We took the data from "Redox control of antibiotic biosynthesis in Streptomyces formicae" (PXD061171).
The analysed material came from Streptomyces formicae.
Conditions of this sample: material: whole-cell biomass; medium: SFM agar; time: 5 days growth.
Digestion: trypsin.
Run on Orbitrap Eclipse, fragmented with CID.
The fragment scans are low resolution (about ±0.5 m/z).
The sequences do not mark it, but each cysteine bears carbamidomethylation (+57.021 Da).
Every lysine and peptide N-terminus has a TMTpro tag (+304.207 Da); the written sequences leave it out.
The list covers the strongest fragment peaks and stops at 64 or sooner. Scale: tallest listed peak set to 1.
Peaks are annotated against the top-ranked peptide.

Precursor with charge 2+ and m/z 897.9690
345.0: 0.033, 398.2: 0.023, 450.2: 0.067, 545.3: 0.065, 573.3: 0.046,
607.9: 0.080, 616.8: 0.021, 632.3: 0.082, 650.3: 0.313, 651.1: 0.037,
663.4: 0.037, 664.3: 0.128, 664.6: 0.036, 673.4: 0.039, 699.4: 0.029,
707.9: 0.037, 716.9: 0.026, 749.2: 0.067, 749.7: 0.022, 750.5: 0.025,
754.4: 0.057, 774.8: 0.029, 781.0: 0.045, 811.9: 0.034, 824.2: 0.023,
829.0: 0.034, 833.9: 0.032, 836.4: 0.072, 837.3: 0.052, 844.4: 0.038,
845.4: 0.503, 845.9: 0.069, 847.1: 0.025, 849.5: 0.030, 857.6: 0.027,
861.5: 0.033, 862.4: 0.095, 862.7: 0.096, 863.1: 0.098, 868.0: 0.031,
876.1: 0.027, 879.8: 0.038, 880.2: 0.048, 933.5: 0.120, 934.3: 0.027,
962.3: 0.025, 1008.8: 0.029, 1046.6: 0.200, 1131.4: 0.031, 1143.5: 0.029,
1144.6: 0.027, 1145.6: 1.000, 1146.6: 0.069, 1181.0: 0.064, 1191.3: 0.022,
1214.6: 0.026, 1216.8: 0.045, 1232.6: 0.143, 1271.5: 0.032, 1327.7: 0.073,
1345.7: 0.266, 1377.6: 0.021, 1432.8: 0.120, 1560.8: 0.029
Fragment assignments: 450.2 = y4, 632.3 = y6-18, 650.3 = y6, 844.4 = y8-18, 845.4 = y8-17, 862.4 = y8, 933.5 = b6, 934.3 = b6 iso1, 1046.6 = b7, 1145.6 = b8, 1146.6 = b8 iso1, 1214.6 = b9-18, 1232.6 = b9, 1327.7 = b10-18, 1345.7 = b10, 1377.6 = y13, 1432.8 = b11, 1560.8 = b12
Match: IEGDDVLVSLSQES
Match probability: 99%
Modifications: only the fixed ones | Formula: C70[13C]7H128N16[15N]2O30 | Theoretical neutral mass: 1793.9219 Da | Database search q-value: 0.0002 | Taxon: Streptomyces formicae